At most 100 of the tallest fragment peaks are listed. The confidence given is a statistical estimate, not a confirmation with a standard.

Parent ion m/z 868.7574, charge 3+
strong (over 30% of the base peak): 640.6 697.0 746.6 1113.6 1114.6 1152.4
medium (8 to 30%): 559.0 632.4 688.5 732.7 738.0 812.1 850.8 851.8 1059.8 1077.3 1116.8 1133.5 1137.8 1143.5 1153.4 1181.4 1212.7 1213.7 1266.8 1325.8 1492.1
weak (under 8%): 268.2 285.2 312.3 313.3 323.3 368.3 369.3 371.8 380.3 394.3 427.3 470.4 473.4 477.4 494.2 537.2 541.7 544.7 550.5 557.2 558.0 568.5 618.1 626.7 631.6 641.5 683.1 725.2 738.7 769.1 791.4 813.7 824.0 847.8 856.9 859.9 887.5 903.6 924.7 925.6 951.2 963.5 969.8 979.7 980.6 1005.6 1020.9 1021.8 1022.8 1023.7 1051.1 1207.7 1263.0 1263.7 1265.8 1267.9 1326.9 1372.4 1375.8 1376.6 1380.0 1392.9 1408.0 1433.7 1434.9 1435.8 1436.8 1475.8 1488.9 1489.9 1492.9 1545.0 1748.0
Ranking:
1. LE[Carbamidomethyl]YRGYDSAGIAVVNDDNTTVFK - long shot
2. LEYRGYD[Carbamidomethyl]SAGIAVVNDDNTTVFK - long shot
The doubt is over which residue is modified.
Ion assignments (top candidate): y8++ 470.4, y14-H2O++ 738.0, y14++ 746.6, b18++ 1005.6, y10+ 1152.4, y10+ iso1 1153.4

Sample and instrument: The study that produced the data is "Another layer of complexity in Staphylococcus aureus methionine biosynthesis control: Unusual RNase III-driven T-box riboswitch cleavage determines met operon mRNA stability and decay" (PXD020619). The sample analysed here came from Staphylococcus aureus subsp. aureus str. Newman. Digest: trypsin. Fragment tolerance: 0.5 m/z.